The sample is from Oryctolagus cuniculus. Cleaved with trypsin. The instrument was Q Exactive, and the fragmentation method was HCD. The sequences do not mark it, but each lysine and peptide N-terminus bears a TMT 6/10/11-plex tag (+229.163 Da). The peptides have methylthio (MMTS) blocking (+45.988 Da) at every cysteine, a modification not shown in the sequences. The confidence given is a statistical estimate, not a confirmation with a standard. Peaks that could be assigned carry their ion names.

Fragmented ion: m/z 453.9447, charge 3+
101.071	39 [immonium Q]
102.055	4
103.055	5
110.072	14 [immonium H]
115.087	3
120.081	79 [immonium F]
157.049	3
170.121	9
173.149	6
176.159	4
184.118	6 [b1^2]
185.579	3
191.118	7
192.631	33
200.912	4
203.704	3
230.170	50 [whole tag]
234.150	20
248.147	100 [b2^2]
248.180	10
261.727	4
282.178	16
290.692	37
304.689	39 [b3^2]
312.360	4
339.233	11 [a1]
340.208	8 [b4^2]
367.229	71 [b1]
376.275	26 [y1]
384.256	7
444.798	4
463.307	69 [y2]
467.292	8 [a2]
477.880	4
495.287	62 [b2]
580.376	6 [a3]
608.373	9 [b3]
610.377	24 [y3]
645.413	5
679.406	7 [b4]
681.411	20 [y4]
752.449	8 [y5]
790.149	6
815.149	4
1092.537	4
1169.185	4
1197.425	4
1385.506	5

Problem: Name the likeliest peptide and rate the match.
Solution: HQLAAFSK - 0.99

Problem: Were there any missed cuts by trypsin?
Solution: The peptide contains none.